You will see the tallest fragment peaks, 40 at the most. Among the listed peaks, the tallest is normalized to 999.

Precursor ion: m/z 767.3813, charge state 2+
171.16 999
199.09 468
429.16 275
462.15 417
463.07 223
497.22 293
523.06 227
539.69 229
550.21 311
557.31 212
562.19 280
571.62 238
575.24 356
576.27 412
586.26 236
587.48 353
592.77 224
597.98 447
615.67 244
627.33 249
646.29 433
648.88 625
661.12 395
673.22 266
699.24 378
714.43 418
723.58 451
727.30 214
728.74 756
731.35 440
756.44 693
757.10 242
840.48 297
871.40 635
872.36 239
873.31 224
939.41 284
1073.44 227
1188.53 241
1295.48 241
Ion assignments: 462.15: y4 | 575.24: y5 +L | 646.29: y6 +A | 871.40: y8 +PQ | 1073.44: y10 +DS | 1188.53: y11 +D | 199.09: b2 +VV | 576.27: b5 +FDD | 557.31: y5-H2O | 171.16: a2 | 872.36: y8 isotope
First choice: VVFDDSPQALSNNK
Posterior probability: 0.99
Chemical formula: C66H104N18O24
Calculated monoisotopic mass: 1532.7471 Da
Precursor error: +0.6 ppm
Matched intensity: 32%
Backbone bonds with an ion: 8 of 13
Measured neutral mass: 1532.748 Da

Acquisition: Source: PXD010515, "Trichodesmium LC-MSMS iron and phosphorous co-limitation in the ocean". Sample source (organism): Trichodesmium erythraeum IMS101. Sample details: strain: IMS101. Proteolysis was carried out with trypsin. Data were collected on Orbitrap Fusion. The fragment scans are low resolution (about ±0.5 m/z).